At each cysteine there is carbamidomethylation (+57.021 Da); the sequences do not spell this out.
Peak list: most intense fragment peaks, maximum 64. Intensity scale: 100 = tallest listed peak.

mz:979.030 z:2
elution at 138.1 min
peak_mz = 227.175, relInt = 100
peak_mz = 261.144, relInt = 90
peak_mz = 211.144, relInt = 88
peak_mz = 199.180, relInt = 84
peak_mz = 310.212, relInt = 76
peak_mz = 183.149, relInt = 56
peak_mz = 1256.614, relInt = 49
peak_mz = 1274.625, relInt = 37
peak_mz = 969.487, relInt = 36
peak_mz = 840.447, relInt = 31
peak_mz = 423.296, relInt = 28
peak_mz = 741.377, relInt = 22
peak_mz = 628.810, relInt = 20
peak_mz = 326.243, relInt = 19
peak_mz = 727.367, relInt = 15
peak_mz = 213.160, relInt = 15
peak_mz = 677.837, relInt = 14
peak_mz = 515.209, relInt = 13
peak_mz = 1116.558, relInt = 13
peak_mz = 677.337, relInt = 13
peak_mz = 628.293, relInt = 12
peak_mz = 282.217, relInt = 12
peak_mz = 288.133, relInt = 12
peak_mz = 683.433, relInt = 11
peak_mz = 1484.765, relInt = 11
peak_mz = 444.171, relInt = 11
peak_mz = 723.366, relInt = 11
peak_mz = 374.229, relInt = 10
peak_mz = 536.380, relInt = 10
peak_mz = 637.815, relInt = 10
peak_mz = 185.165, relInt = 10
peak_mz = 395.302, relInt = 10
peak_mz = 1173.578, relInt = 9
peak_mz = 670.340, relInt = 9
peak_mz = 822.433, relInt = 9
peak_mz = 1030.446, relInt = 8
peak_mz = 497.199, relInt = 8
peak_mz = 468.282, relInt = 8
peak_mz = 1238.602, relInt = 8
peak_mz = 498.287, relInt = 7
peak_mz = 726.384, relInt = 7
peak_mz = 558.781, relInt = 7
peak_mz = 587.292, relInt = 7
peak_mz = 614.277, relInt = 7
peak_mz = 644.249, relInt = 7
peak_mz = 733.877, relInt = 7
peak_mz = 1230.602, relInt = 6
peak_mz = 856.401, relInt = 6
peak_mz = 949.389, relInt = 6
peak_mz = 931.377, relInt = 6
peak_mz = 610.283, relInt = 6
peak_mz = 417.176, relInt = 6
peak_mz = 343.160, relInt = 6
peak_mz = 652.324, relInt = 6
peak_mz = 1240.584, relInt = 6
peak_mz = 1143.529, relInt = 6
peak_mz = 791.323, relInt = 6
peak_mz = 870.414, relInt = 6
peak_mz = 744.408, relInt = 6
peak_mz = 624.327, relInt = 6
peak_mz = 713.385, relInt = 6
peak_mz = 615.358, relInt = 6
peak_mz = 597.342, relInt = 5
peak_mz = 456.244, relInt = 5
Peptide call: ILVGDGDAVEFGTPLVIIE
Confidence: 0.99
PTMs: none; Elemental formula: C90H145N19O29; Calculated mass: 1956.0456 Da; Bonds covered: 13 of 18; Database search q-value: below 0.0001; Observed mass: 1956.045 Da; Order not shown by the fragments: G4-D5, G6-D7, P14-L15, I18-E19
Marked peaks:
  183.15 internal-PL-CO
  185.17 internal-LV-CO
  199.18 a2
  211.14 internal-PL
  213.16 internal-LV
  227.18 b2
  261.14 y2
  310.21 internal-PLV
  326.24 b3
  343.16 internal-GDAV
  374.23 y3
  423.30 internal-PLVI
  498.29 b5
  536.38 internal-PLVII
  652.32 b7-H2O
  670.34 b7
  683.43 y6
  713.39 a8
  723.37 b8-H2O
  741.38 b8
  822.43 b9-H2O
  840.45 b9
  969.49 b10
  1116.56 b11
  1173.58 b12
  1256.61 b13-H2O
  1274.63 b13
  1484.77 b15

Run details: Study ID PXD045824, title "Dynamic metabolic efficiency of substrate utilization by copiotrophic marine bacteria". Organisms in this study: Alteromonas macleodii and Ruegeria pomeroyi DSS-3. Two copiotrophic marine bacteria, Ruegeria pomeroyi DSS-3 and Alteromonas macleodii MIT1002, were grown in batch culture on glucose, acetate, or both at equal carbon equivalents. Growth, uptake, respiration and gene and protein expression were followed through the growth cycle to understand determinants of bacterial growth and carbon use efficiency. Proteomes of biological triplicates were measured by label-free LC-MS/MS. Sample conditions: strain: DSS-3; material: cells; medium: acetate. Proteins were subjected to digestion with trypsin. The instrument used was Orbitrap Fusion.